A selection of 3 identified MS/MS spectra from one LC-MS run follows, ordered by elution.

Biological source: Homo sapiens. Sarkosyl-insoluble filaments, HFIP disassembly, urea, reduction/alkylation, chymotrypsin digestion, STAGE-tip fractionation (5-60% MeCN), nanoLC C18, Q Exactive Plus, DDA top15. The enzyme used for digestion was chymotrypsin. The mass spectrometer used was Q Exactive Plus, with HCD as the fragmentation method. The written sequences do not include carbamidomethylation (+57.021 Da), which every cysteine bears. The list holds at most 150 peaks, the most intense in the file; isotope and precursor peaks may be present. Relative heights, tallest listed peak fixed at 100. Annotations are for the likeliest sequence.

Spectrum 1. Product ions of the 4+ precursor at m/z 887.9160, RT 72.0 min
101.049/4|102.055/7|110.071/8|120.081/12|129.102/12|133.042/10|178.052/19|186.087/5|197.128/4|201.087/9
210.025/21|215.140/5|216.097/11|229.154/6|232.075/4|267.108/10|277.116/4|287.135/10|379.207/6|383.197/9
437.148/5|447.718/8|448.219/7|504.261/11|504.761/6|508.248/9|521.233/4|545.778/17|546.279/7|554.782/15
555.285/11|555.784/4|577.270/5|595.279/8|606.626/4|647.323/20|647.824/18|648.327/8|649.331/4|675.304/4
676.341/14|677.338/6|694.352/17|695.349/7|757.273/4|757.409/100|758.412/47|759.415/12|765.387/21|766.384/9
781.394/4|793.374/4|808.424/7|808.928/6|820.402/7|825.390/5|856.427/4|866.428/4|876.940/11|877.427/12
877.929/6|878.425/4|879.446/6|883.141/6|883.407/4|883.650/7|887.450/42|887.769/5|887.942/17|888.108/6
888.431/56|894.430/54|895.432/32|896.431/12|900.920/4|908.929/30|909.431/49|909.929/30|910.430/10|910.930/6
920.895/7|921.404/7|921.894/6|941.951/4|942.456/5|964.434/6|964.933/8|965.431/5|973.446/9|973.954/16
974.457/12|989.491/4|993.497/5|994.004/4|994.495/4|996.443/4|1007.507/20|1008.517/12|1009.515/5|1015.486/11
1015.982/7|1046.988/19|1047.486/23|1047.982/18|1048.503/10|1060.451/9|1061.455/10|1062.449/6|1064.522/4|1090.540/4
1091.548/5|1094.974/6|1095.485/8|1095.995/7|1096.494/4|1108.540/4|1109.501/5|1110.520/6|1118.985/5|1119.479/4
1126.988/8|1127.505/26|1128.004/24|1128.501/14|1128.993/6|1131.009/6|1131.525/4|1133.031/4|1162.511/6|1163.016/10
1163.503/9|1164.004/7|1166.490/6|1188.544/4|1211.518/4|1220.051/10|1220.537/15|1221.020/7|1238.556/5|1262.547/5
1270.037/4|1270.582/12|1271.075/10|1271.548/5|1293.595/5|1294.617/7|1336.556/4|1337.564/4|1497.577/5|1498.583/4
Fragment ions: 102.06 -> Imm-E, 110.07 -> Imm-H, 120.08 -> Imm-F, 133.04 -> Imm-C(cam), 186.09 -> int NA, 197.13 -> int IT-H2O, 201.09 -> int AE, 215.14 -> int IT, 216.10 -> int TN, 232.08 -> int AC, 267.11 -> b2, 277.12 -> int FE, 287.14 -> int TNA, 379.21 -> y6^2+, 383.20 -> b7^2+, 437.15 -> int CFE, 447.72 -> b8^2+, 448.22 -> b8^2+ iso1, 504.26 -> y4, 508.25 -> b4, 545.78 -> b10-H2O^2+, 546.28 -> b10-H2O^2+ iso1, 554.78 -> b10^2+, 555.29 -> b10^2+ iso1, 555.78 -> b10^2+ iso2, 577.27 -> b5-H2O, 595.28 -> b5, 647.32 -> b12^2+, 647.82 -> b12^2+ iso1, 648.33 -> b12^2+ iso2, 676.34 -> b6-H2O, 694.35 -> b6, 757.41 -> y6, 758.41 -> y6 iso1, 759.42 -> y6 iso2, 765.39 -> b7, 766.38 -> b7 iso1, 866.43 -> a8, 894.43 -> b8, 895.43 -> b8 iso1, 896.43 -> b8 iso2, 908.93 -> y15^2+, 909.43 -> y15^2+ iso1, 909.93 -> y15^2+ iso2, 910.43 -> y15^2+ iso3, 964.43 -> y16-H2O^2+, 964.93 -> y16-NH3^2+, 965.43 -> y16-NH3^2+ iso1, 973.45 -> y16^2+, 973.95 -> y16^2+ iso1, 974.46 -> y16^2+ iso2, 989.49 -> b9-H2O, 1007.51 -> b9, 1008.52 -> b9 iso1, 1009.52 -> b9 iso2, 1046.99 -> y17^2+, 1047.49 -> y17^2+ iso1, 1047.98 -> y17^2+ iso2, 1090.54 -> b10-H2O, 1091.55 -> b10-NH3, 1126.99 -> y18^2+, 1162.51 -> y19^2+, 1163.02 -> y19^2+ iso1
Best hit: HEQLSVAEITNACFEPANQM(ox)VKCDPRHGKY selected as M+3, 95%
Modifications: oxidation on M20; Explained intensity: 56%; Precursor neutral mass: 3547.635 Da (M+3 peak); Order not shown by the fragments: H1-E2, Q3-L4, P16-D24, P25-R26, H27-Y30

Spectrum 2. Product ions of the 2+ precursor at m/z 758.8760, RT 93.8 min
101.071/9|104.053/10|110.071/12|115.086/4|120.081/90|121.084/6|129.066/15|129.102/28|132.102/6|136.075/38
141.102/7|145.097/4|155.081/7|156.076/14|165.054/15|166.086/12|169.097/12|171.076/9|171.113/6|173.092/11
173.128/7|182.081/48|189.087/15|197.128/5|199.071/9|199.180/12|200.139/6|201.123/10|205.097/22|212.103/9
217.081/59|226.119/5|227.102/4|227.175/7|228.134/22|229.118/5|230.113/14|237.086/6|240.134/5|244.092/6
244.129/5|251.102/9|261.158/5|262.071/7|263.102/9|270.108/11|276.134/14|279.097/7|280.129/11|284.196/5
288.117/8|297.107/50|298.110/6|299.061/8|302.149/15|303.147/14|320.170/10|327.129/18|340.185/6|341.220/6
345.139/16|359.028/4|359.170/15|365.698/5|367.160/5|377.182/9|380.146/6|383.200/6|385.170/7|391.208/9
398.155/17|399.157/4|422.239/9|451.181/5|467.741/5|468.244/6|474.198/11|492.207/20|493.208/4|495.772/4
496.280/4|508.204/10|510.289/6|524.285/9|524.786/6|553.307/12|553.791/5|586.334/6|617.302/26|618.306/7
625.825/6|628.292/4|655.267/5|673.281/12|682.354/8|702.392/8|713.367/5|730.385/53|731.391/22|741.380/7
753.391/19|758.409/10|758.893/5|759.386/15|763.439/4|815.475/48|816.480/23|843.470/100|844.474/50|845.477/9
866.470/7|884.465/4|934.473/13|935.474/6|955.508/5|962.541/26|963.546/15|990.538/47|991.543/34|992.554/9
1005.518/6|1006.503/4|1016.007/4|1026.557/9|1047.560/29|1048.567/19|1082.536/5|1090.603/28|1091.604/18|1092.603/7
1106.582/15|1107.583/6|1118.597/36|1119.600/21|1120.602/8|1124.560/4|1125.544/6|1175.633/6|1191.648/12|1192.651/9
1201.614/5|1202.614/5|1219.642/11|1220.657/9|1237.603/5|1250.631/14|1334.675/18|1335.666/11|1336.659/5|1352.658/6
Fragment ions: 101.07 -> int GA-CO, 120.08 -> Imm-F, 121.08 -> Imm-F iso1, 129.07 -> int GA, 136.08 -> Imm-Y, 141.10 -> int AP-CO, 145.10 -> int AT-CO, 155.08 -> int AT-H2O, 169.10 -> int AP, 173.09 -> int AT, 182.08 -> y1, 189.09 -> int TD-CO, 199.07 -> int TD-H2O, 199.18 -> int LI-CO, 205.10 -> int FG, 212.10 -> int GAT-H2O, 217.08 -> int TD, 227.10 -> int PE, 227.18 -> int LI, 230.11 -> int GAT, 261.16 -> int IF, 270.11 -> int ATD-H2O, 276.13 -> int FGA, 279.10 -> y2-H2O, 288.12 -> int ATD, 297.11 -> y2, 298.11 -> y2 iso1, 303.15 -> b2-NH3, 320.17 -> b2, 340.19 -> int PEL, 345.14 -> int GATD, 365.70 -> b6^2+, 377.18 -> int FGAT, 380.15 -> y3-H2O, 391.21 -> b3, 398.16 -> y3, 399.16 -> y3 iso1, 422.24 -> b7^2+, 451.18 -> y4-H2O, 495.77 -> b8^2+, 508.20 -> y5-H2O, 524.29 -> b9^2+, 524.79 -> b9^2+ iso1, 617.30 -> b5, 618.31 -> b5 iso1, 655.27 -> y6-H2O, 673.28 -> y6, 702.39 -> a6, 730.39 -> b6, 731.39 -> b6 iso1, 815.48 -> a7, 816.48 -> a7 iso1, 843.47 -> b7, 844.47 -> b7 iso1, 845.48 -> b7 iso2, 962.54 -> a8, 963.55 -> a8 iso1, 990.54 -> b8, 991.54 -> b8 iso1, 992.55 -> b8 iso2, 1047.56 -> b9, 1048.57 -> b9 iso1, 1090.60 -> a10, 1091.60 -> a10 iso1, 1092.60 -> a10 iso2, 1118.60 -> b10, 1119.60 -> b10 iso1, 1120.60 -> b10 iso2, 1125.54 -> y10, 1191.65 -> a11, 1192.65 -> a11 iso1, 1202.61 -> b11-NH3, 1219.64 -> b11, 1334.68 -> b12
Best hit: YRAPELIFGATDY selected as M+1, 99%
Modifications: none; Explained intensity: 68%; Precursor neutral mass: 1515.737 Da (M+1 peak); Order not shown by the fragments: Y1-R2, P4-E5

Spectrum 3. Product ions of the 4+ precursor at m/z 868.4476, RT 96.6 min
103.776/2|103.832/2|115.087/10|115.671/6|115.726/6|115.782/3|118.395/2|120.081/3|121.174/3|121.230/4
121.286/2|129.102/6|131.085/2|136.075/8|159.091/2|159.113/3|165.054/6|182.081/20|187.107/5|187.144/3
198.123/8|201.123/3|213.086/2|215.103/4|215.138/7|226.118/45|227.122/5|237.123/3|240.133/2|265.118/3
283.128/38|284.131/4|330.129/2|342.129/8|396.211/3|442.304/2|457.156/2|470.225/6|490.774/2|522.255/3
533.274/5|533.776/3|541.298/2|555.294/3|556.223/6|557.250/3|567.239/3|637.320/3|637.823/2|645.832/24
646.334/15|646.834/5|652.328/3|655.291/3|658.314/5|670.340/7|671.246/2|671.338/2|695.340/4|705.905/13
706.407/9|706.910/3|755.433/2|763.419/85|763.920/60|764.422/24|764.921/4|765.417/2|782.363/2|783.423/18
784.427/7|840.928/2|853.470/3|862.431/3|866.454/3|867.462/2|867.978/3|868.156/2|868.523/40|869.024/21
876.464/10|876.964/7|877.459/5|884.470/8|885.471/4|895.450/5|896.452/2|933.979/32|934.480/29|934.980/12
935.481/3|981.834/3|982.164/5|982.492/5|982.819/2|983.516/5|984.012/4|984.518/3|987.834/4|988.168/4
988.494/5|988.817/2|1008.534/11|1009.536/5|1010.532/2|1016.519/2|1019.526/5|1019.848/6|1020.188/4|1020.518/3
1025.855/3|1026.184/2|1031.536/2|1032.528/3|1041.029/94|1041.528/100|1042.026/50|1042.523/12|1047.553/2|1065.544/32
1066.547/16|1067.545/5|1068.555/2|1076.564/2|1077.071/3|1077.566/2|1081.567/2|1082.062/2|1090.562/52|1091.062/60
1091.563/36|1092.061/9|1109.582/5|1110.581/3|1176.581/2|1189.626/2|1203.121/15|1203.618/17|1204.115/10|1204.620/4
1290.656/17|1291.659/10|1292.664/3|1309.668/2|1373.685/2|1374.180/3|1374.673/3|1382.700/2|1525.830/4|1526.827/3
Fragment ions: 136.08 -> Imm-Y, 159.11 -> a2, 182.08 -> y1, 187.11 -> b2, 187.14 -> int IT-CO, 198.12 -> int PQ-CO, 201.12 -> int VT, 213.09 -> int DP, 215.10 -> int DV, 215.14 -> int IT, 226.12 -> int PQ, 227.12 -> int PQ iso1, 240.13 -> b3-H2O, 265.12 -> y2-H2O, 283.13 -> y2, 284.13 -> y2 iso1, 330.13 -> int DVD, 342.13 -> int DPE, 396.21 -> y3, 442.30 -> int KSII, 457.16 -> int DPED, 470.23 -> int PDEK, 533.27 -> y9^2+, 533.78 -> y9^2+ iso1, 556.22 -> int PEDVD, 567.24 -> int PQPDE, 637.32 -> y11-NH3^2+, 637.82 -> y11-NH3^2+ iso1, 645.83 -> y11^2+, 646.33 -> y11^2+ iso1, 646.83 -> y11^2+ iso2, 655.29 -> int PEDVDV, 658.31 -> b6, 670.34 -> int PDEKSI, 671.34 -> int PDEKSI iso1, 705.91 -> b13^2+, 706.41 -> b13^2+ iso1, 706.91 -> b13^2+ iso2, 763.42 -> b14^2+, 763.92 -> b14^2+ iso1, 764.42 -> b14^2+ iso2, 764.92 -> b14^2+ iso3, 853.47 -> y7, 876.46 -> b16^2+, 876.96 -> b16^2+ iso1, 877.46 -> b16^2+ iso2, 933.98 -> b17^2+, 934.48 -> b17^2+ iso1, 934.98 -> b17^2+ iso2, 935.48 -> b17^2+ iso3, 983.52 -> b18^2+, 984.01 -> b18^2+ iso1, 984.52 -> b18^2+ iso2, 987.83 -> b27^3+, 988.17 -> b27^3+ iso1, 988.49 -> b27^3+ iso2, 1041.03 -> b19^2+, 1041.53 -> b19^2+ iso1, 1042.03 -> b19^2+ iso2, 1042.52 -> b19^2+ iso3, 1065.54 -> y9, 1066.55 -> y9 iso1, 1067.55 -> y9 iso2, 1068.56 -> y9 iso3, 1081.57 -> b20-H2O^2+, 1082.06 -> b20-H2O^2+ iso1, 1090.56 -> b20^2+, 1091.06 -> b20^2+ iso1, 1091.56 -> b20^2+ iso2, 1092.06 -> b20^2+ iso3, 1176.58 -> y10-NH3, 1203.12 -> b22^2+, 1203.62 -> b22^2+ iso1, 1204.12 -> b22^2+ iso2, 1204.62 -> b22^2+ iso3, 1290.66 -> y11, 1291.66 -> y11 iso1, 1292.66 -> y11 iso2, 1373.69 -> b25^2+, 1374.18 -> b25^2+ iso1, 1374.67 -> b25^2+ iso2, 1525.83 -> b14, 1526.83 -> b14 iso1
Best hit: SVAERDLGVTRLLDPEDVDVPQPDEKSIITY selected as M+1, 99%
Modifications: none; Explained intensity: 79%; Precursor neutral mass: 3469.761 Da (M+1 peak); Order not shown by the fragments: S1-V2, A3-D6, L7-L13, P15-E16, P21-Q22, P23-D24, K26-S27